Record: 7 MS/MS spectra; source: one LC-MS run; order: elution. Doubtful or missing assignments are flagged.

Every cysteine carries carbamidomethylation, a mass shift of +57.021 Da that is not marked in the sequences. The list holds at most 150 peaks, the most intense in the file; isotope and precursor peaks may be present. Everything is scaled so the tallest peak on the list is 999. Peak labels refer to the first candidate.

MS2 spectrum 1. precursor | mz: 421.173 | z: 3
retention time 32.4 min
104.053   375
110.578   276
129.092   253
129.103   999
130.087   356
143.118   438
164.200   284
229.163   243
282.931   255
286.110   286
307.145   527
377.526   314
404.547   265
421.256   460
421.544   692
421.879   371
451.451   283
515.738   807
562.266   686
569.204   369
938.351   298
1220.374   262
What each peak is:
- y2 +CK, 307.145
- y4 +M[Oxidation]D, 569.204
- b6, 562.266
- y1-H2O, 129.103
- y1-NH3, 130.087
- b9-NH3, 938.351
- imm(M), 104.053
Putative peptide: KM[Oxidation]TGAGMM[Oxidation]DCK 0.75 / KMTGAGM[Oxidation]M[Oxidation]DCK 0.05 / KM[Oxidation]TGAGM[Oxidation]MDCK 0.05
Positional isomers that this scan does not fully resolve.

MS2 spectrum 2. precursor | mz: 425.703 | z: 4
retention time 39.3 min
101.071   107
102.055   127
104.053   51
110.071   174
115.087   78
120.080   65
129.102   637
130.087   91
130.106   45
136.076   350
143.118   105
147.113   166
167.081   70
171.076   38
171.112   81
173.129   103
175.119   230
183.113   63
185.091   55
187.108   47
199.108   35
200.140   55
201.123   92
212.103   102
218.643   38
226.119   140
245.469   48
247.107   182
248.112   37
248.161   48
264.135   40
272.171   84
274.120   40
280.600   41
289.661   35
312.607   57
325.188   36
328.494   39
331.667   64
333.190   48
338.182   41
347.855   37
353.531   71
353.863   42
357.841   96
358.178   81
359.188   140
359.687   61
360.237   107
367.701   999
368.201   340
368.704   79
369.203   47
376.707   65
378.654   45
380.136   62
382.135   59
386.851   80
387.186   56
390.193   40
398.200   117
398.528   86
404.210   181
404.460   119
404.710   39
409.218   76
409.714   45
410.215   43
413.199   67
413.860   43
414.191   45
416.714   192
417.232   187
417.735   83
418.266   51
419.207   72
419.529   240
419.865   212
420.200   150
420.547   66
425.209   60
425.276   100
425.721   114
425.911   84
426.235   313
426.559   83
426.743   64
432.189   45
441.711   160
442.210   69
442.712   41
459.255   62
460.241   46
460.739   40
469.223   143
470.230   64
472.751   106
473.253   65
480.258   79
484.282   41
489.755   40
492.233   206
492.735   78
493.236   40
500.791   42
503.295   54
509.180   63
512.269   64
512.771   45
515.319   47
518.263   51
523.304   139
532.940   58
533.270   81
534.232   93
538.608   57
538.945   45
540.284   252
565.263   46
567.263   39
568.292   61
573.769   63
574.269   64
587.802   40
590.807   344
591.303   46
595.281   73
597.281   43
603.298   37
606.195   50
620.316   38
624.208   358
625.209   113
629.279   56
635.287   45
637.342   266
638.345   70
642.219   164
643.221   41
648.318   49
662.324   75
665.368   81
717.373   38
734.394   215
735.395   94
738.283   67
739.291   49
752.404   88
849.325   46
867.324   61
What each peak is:
- y1 +R, 175.119
- y3 +GK, 360.237
- y4 +Y, 523.304
- y5 +N, 637.342
- y6 +P, 734.394
- y6++, 367.701
- y6+++, 245.469
- y7++ +V, 417.232
- y9+++ +PQ, 353.531
- b5, 642.219
- b7 +PQ, 867.324
- y5-NH3, 620.316
- y6-NH3, 717.373
- y6-NH3++, 359.188
- y8-NH3++, 472.751
- b3-H2O, 380.136
- b4-H2O, 509.180
- b5-H2O, 624.208
- b5-H2O++, 312.607
- b7-H2O, 849.325
- a1, 102.055
- prec+++, 567.263
- PQV internal, 325.188
- HED internal, 382.135
- PNYG internal, 432.189
- imm(Q), 101.071
- imm(M), 104.053
- imm(H), 110.071
- imm(Y), 136.076
- y9+++ 13C, 353.863
- y6-NH3++ 13C, 359.687
- y6++ 13C, 368.201
- y6++ 13C2, 368.704
- y6++ 13C3, 369.203
- y7++ 13C, 417.735
- y8-NH3++ 13C, 473.253
- b5-H2O 13C, 625.209
- y5 13C, 638.345
- b5 13C, 643.221
- y6 13C, 735.395
Putative peptide: EMHEDPQVPNYGKR 0.99
PTMs: none
Bond coverage: 7 of 13
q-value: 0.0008

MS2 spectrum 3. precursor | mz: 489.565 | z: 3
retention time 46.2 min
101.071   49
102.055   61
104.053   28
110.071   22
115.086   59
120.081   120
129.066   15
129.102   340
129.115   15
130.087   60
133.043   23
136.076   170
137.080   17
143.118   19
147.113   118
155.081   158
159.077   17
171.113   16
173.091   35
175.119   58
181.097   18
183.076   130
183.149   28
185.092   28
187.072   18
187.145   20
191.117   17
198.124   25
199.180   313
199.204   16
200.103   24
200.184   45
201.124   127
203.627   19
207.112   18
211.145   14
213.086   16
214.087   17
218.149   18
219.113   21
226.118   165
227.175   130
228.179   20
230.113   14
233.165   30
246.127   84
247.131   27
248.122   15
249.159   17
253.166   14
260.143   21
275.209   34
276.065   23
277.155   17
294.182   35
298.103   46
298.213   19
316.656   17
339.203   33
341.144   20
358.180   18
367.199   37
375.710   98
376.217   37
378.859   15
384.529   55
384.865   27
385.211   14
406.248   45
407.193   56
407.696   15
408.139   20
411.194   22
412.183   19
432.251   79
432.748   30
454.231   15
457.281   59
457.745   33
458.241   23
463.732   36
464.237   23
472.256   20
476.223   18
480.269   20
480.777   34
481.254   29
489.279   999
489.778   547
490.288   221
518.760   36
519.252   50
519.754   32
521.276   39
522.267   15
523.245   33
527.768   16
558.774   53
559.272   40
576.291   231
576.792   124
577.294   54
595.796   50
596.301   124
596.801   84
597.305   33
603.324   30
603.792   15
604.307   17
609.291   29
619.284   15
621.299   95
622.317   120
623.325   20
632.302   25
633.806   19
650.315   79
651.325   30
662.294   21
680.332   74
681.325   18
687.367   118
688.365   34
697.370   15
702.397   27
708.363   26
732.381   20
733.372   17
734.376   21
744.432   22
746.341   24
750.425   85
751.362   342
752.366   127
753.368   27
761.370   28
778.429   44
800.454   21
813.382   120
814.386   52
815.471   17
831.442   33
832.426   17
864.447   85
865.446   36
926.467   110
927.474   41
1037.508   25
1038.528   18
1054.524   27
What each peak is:
- y1 +K, 147.113
- y2 +K, 275.209
- y3 +M, 406.248
- y3++, 203.627
- y4 +D, 521.276
- y5 +E, 650.315
- y6 +Y, 813.382
- y6++, 407.193
- y7 +L, 926.467
- y7++, 463.732
- y8 +Q, 1054.524
- y8++, 527.768
- y9++ +P, 576.291
- y9+++, 384.529
- y10++ +D, 633.806
- y1-H2O, 129.102
- y1-NH3, 130.087
- y5-H2O, 632.302
- y5-H2O++, 316.656
- y8-H2O++, 518.760
- y8-NH3++, 519.252
- b2-H2O, 183.076
- b3-H2O, 298.103
- a1, 102.055
- a2, 173.091
- PQL internal, 339.203
- DPQ internal, 341.144
- YED internal, 408.139
- ADPQ internal, 412.183
- DPQL internal, 454.231
- imm(Q), 101.071
- imm(M), 104.053
- imm(Y), 136.076
- imm(Y) 13C, 137.080
- y9+++ 13C, 384.865
- y6++ 13C, 407.696
- y7++ 13C, 464.237
- y8-NH3++ 13C, 519.754
- y9++ 13C, 576.792
- y9++ 13C2, 577.294
- y6 13C, 814.386
- y7 13C, 927.474
Putative peptide: EADPQLYEDMKK 0.99
PTMs: none
Bond coverage: 10 of 11
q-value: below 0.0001

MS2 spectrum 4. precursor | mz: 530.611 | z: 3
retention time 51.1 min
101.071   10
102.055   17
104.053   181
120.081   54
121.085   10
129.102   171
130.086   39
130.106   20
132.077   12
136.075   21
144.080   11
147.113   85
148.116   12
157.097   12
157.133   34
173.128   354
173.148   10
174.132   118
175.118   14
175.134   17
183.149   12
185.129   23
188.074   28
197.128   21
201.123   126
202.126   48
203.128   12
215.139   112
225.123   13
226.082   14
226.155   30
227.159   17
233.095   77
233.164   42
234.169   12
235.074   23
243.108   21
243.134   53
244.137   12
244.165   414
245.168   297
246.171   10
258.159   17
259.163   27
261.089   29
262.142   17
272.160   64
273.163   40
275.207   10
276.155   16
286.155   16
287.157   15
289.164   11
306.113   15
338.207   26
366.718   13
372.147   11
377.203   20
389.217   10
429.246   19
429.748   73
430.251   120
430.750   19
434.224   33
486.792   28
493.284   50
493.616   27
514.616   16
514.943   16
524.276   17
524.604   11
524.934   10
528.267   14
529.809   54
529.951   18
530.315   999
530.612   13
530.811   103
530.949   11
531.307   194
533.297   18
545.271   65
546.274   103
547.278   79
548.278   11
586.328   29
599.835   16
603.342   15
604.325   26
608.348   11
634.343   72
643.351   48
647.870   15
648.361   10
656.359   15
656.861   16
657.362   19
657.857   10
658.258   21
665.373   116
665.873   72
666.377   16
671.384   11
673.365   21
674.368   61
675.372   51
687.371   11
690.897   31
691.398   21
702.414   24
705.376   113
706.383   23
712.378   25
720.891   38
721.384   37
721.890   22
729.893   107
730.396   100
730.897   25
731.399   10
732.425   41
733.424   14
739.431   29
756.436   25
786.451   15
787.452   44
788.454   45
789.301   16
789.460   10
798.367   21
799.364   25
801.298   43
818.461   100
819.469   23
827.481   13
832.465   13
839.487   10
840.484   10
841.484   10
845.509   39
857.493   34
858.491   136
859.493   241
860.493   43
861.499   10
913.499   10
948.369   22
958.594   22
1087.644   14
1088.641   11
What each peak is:
- y1 +K, 147.113
- y2 +E, 276.155
- y3 +T, 377.203
- y5 +QV, 604.325
- y6 +K, 732.425
- y6++, 366.718
- y7 +I, 845.509
- y8 +L, 958.594
- y9 +E, 1087.644
- y10++ +Q, 608.348
- y11++ +N, 665.373
- y12++ +E, 729.893
- b2 +ME, 261.089
- y1-H2O, 129.102
- y1-NH3, 130.086
- y10-NH3++, 599.835
- y11-NH3++, 656.861
- y12-H2O++, 720.891
- y12-NH3++, 721.384
- a2, 233.095
- prec+++, 530.612
- imm(Q), 101.071
- imm(E), 102.055
- imm(M), 104.053
- y1-H2O 13C, 130.106
- y1 13C, 148.116
- prec+++ 13C, 530.949
- y11-NH3++ 13C, 657.362
- y11++ 13C, 665.873
- y11++ 13C2, 666.377
- y12-NH3++ 13C, 721.890
- y12++ 13C, 730.396
- y12++ 13C2, 730.897
- y12++ 13C3, 731.399
- y6 13C, 733.424
- y9 13C, 1088.641
Putative peptide: MENQELIKQVTEK 0.99
PTMs: none
Bond coverage: 11 of 12
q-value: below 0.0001
Likely also present: SIAIKPWDK, charge 2, m/z 529.31; its peaks: b2 201.123, y2 262.142, b3 272.160, y4 545.271, y5 673.365, y6 786.451, y7 857.493

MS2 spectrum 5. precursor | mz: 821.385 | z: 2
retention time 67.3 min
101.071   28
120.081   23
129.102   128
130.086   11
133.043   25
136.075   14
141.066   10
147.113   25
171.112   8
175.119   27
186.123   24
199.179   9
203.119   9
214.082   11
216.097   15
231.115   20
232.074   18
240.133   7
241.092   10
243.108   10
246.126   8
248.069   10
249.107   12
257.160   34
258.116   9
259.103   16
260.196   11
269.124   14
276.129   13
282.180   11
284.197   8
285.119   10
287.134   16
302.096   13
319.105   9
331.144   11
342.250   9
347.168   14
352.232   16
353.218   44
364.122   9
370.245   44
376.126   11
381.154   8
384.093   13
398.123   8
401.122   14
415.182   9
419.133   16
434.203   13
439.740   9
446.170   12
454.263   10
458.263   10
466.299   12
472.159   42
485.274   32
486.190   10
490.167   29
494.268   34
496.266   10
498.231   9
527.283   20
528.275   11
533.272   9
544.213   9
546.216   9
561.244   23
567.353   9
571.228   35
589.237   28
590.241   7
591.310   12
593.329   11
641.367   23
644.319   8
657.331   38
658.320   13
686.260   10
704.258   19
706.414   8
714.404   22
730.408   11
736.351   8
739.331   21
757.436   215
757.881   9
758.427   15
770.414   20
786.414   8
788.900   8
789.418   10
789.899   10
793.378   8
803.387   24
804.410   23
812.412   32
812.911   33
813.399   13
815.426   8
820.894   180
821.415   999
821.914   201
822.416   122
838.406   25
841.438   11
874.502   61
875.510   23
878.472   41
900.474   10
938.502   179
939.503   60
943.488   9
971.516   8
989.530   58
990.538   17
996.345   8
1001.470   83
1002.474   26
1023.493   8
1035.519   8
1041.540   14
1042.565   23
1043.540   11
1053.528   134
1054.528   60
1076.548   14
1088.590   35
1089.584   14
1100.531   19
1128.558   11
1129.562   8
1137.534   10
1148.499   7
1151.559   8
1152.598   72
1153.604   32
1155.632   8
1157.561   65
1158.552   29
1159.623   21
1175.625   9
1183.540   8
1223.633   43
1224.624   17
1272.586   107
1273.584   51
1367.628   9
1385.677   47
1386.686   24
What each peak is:
- y1 +K, 147.113
- y2 +L, 260.196
- y4 +SM[Oxidation], 494.268
- y5 +Y, 657.331
- y6 +L, 770.414
- y7 +A, 841.438
- y8 +P, 938.502
- y9 +D, 1053.528
- y10 +V, 1152.598
- y11 +A, 1223.633
- b4, 259.103
- b5 +C, 419.133
- b6 +A, 490.167
- b7 +V, 589.237
- b8 +D, 704.258
- b12, 1148.499
- y1-H2O, 129.102
- y1-NH3, 130.086
- y5-CH4SO, 593.329
- y6-CH4SO, 706.414
- y8-CH4SO, 874.502
- y9-CH4SO, 989.530
- y9-H2O, 1035.519
- y10-CH4SO, 1088.590
- b4-H2O, 241.092
- b5-H2O, 401.122
- b6-H2O, 472.159
- b7-H2O, 571.228
- b8-H2O, 686.260
- a7, 561.244
- PAL internal, 282.180
- SCA internal, 319.105
- CAV internal, 331.144
- GSCA internal, 376.126
- CAVD internal, 446.170
- imm(C(cam)), 133.043
- imm(Y), 136.075
- b7 13C, 590.241
- y8-CH4SO 13C, 875.510
- y8 13C, 939.503
- y9-CH4SO 13C, 990.538
- y9 13C, 1054.528
- y10-CH4SO 13C, 1089.584
- y10 13C, 1153.604
Putative peptide: GGGSCAVDPALYSM[Oxidation]LK 0.99
PTMs: oxidation on M14
Bond coverage: 11 of 15
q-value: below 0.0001

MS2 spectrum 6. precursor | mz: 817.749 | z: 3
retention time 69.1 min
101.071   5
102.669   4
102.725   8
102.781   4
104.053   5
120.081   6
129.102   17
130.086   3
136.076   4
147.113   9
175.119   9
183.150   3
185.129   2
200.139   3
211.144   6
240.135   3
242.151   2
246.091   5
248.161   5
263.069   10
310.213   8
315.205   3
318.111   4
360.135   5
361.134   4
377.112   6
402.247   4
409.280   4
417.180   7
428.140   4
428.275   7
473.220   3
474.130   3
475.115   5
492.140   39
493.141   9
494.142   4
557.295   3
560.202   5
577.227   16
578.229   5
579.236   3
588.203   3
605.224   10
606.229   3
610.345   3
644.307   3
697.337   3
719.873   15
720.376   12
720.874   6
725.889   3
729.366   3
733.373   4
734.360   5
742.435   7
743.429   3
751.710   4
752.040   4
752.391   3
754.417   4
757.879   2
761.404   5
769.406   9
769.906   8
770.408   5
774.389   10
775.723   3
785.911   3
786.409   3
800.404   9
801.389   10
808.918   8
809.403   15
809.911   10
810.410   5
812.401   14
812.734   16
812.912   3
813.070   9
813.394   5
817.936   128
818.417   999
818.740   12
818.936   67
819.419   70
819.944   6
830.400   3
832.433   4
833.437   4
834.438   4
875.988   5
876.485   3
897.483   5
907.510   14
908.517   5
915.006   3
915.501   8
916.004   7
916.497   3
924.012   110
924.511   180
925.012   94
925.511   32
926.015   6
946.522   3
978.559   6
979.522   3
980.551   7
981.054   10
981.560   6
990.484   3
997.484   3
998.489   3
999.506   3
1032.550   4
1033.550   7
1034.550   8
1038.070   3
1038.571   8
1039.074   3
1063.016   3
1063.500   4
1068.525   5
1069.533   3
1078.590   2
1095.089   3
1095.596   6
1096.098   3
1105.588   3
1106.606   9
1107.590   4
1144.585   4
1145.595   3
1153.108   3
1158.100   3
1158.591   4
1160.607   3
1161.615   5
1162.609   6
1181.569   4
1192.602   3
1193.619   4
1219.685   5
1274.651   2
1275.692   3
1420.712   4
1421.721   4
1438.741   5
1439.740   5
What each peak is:
- y1 +R, 175.119
- y3 +RP, 428.275
- y6 +AKD, 742.435
- y10++, 557.295
- y13 +PEV, 1438.741
- y13++, 719.873
- y14++ +V, 769.406
- y17++ +PLV, 924.012
- y18++ +I, 980.551
- y19++ +D, 1038.070
- y20++ +N, 1095.089
- b2 +M[Oxidation]D, 263.069
- b3 +N, 377.112
- b4 +D, 492.140
- b5 +I, 605.224
- y17-H2O++, 915.006
- y17-NH3++, 915.501
- b4-CH4SO, 428.140
- b4-H2O, 474.130
- b4-NH3, 475.115
- b5-NH3, 588.203
- a5, 577.227
- PLV internal, 310.213
- PLVV internal, 409.280
- imm(M), 104.053
- b4 13C, 493.141
- b4 13C2, 494.142
- a5 13C, 578.229
- a5 13C2, 579.236
- b5 13C, 606.229
- y13++ 13C, 720.376
- y13++ 13C2, 720.874
- y14++ 13C, 769.906
- y14++ 13C2, 770.408
- y17-NH3++ 13C, 916.004
- y17++ 13C, 924.511
- y17++ 13C2, 925.012
- y17++ 13C3, 925.511
- y18++ 13C, 981.054
- y18++ 13C2, 981.560
- y19++ 13C, 1038.571
- y19++ 13C2, 1039.074
- y20++ 13C, 1095.596
- y20++ 13C2, 1096.098
- y13 13C, 1439.740
Putative peptide: M[Oxidation]DNDIPLVVPEVNAADAKDRPR 0.90
PTMs: oxidation on M1
Bond coverage: 10 of 21
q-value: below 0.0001
Source protein: Aspartate-semialdehyde dehydrogenase (asd, A0A139KUL1)
Position in protein: 99-120
Protein's organism: Bacteroides intestinalis

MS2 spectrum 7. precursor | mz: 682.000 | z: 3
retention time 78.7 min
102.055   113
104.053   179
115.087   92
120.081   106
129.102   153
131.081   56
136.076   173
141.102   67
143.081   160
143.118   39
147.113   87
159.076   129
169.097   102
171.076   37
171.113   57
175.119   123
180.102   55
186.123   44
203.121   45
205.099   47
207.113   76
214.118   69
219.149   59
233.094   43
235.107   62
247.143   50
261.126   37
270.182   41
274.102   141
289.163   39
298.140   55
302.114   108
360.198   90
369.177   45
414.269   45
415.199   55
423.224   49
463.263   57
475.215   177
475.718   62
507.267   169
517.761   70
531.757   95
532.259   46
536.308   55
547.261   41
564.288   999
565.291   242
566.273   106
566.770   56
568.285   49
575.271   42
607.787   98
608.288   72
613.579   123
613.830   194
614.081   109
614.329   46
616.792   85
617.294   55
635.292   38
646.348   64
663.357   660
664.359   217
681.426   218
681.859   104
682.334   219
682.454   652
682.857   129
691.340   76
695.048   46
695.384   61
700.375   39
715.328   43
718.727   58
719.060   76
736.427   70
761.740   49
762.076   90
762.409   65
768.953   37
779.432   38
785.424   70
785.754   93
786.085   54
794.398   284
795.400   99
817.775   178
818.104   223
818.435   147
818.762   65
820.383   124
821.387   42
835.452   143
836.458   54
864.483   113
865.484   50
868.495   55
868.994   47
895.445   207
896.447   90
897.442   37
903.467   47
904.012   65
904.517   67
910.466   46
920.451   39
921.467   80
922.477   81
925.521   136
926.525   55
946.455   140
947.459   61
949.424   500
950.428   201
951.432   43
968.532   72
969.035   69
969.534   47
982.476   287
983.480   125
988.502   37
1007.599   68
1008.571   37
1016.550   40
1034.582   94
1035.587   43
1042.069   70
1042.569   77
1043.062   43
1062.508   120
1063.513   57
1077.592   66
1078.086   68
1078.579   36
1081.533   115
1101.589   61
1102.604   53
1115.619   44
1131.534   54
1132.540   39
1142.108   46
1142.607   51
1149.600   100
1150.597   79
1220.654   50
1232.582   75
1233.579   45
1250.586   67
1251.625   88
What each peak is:
- y1 +R, 175.119
- y2 +N, 289.163
- y3 +A, 360.198
- y4 +F, 507.267
- y5 +G, 564.288
- y6 +V, 663.357
- y7 +M, 794.398
- y8 +T, 895.445
- y9 +S, 982.476
- b2 +YA, 235.107
- b6, 691.340
- b7 +E, 820.383
- b8 +E, 949.424
- b8++, 475.215
- b9 +I, 1062.508
- b9++, 531.757
- b10++ +S, 575.271
- b11 +T, 1250.586
- y5-NH3, 547.261
- b10-H2O, 1131.534
- b10-H2O++, 566.273
- b11-H2O, 1232.582
- b11-H2O++, 616.792
- a2, 207.113
- NV-CO internal, 186.123
- TM-CO internal, 205.099
- NV internal, 214.118
- TM internal, 233.094
- imm(E), 102.055
- imm(M), 104.053
- imm(F), 120.081
- imm(Y), 136.076
- b8++ 13C, 475.718
- b9++ 13C, 532.259
- y5 13C, 565.291
- b10-H2O++ 13C, 566.770
- b11-H2O++ 13C, 617.294
- y6 13C, 664.359
- y7 13C, 795.400
- b7 13C, 821.387
- y8 13C, 896.447
- y8 13C2, 897.442
- b8 13C, 950.428
- b8 13C2, 951.432
- y9 13C, 983.480
- b9 13C, 1063.513
- b10-H2O 13C, 1132.540
- b11-H2O 13C, 1233.579
Putative peptide: YADKNVEEISTMVGFANR 0.99
PTMs: none
Bond coverage: 13 of 17
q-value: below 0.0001

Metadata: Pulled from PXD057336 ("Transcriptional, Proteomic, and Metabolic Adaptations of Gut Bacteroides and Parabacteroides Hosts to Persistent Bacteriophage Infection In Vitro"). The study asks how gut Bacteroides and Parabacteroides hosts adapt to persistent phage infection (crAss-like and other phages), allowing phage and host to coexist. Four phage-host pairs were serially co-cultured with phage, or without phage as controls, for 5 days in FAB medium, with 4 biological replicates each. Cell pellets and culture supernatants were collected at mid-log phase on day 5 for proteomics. Digestion protease: trypsin. Fragmentation was carried out by HCD, with Orbitrap Exploris 480 as the instrument.